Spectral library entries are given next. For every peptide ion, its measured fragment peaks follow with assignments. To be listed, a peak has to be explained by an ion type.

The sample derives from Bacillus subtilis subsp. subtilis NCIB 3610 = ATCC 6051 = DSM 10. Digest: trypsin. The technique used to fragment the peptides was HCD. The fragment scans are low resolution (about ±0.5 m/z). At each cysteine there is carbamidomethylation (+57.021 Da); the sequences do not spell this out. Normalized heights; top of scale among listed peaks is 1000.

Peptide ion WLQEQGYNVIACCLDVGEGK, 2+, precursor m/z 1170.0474
204.1 / 341 <y2>
272.2 / 601 <a2>
300.1 / 350 <b2>
390.2 / 1000 <y4>
391.2 / 183 <y4 13C>
411.1 / 169 <b3-17>
428.2 / 354 <b3>
489.2 / 622 <y5>
604.5 / 481 <y6>
685.3 / 218 <b5>
717.4 / 209 <y7>
877.3 / 217 <y8 or a7>
1037.4 / 312 <y9>
1108.4 / 763 <y10>
1109.5 / 559 <y10 13C>
Estimated confidence: 99%

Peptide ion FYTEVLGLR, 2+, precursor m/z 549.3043
283.2 / 775 <a2>
288.2 / 132 <y2>
311.1 / 254 <b2>
345.2 / 234 <y3>
458.2 / 302 <y4>
557.3 / 335 <y5>
686.2 / 277 <y6>
687.4 / 115 <y6 13C>
787.4 / 1000 <y7>
788.4 / 305 <y7 13C>
950.4 / 163 <y8>
Estimated confidence: 99%

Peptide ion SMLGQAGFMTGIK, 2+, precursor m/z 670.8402
201.1 / 213 <b2-18>
219.1 / 1000 <b2>
299.1 / 308 <y3-18>
317.3 / 198 <y3>
332.2 / 207 <b3>
418.3 / 306 <y4>
549.2 / 236 <y5>
753.2 / 306 <y7>
824.4 / 467 <y8>
1009.4 / 331 <y10>
Estimated confidence: 99%